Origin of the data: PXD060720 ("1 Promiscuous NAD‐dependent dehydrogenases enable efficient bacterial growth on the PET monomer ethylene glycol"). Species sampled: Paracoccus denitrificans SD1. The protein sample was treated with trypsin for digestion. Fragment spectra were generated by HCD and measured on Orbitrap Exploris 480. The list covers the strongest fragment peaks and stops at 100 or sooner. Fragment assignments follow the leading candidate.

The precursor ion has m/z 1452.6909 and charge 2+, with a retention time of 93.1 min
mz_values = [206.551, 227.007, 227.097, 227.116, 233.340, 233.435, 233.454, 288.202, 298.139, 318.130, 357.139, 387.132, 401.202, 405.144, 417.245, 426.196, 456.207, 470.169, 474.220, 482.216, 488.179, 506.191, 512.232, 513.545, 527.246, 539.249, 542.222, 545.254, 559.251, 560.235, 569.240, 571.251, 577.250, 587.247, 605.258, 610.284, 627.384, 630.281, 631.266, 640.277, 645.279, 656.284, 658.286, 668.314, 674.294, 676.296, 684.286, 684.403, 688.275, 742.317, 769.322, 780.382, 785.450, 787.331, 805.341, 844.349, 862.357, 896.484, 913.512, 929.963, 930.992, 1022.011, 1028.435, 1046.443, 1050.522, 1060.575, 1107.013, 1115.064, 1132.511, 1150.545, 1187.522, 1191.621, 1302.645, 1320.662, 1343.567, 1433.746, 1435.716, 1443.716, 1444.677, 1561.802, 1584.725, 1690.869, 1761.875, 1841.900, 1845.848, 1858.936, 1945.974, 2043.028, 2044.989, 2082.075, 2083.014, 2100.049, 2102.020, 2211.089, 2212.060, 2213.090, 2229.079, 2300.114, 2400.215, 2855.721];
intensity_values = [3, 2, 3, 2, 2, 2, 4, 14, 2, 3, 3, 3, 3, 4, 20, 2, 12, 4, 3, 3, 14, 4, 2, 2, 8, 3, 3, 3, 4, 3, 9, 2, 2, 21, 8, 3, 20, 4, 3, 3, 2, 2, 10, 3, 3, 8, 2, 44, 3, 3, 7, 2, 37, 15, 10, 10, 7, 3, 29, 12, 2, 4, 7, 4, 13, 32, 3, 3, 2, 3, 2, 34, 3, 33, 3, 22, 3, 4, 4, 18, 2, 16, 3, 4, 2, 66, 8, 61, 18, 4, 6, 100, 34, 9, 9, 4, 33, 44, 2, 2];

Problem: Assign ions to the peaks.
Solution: {"288.202": "y2 +LR", "417.245": "y3 +E", "627.384": "y5 +PI", "684.403": "y6 +G", "785.450": "y7 +T", "913.512": "y8 +Q", "1060.575": "y9 +F", "1191.621": "y10 +M", "1320.662": "y11 +E", "1433.746": "y12 +L", "1561.802": "y13 +Q", "1761.875": "y15 +AE", "1858.936": "y16 +P", "929.963": "y16++", "1945.974": "y17 +S", "2043.028": "y18 +P", "1022.011": "y18++", "2100.049": "y19 +G", "1050.522": "y19++", "2229.079": "y20 +E", "2300.114": "y21 +A", "405.144": "b4", "506.191": "b5 +T", "605.258": "b6 +V", "676.296": "b7 +A", "805.341": "b8 +E", "862.357": "b9 +G", "1046.443": "b11 +PS", "1343.567": "b14 +PAE", "1584.725": "b16 +QL", "896.484": "y8-NH3", "1302.645": "y11-H2O", "1841.900": "y16-NH3", "2083.014": "y19-NH3", "2211.089": "y20-H2O", "2212.060": "y20-NH3", "387.132": "b4-H2O", "488.179": "b5-H2O", "587.247": "b6-H2O", "658.286": "b7-H2O", "787.331": "b8-H2O", "844.349": "b9-H2O", "1028.435": "b11-H2O", "298.139": "internal PAE", "318.130": "internal SET", "401.202": "internal ETVA", "426.196": "internal PAEQ", "610.284": "internal PSPAEQ"}

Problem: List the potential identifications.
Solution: MGSETVAEGPSPAEQLEMFQTGPIELR (99%)

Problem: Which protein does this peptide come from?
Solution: PhoH-like protein (Pden_3692, A1B8B5), residues 95 to 121.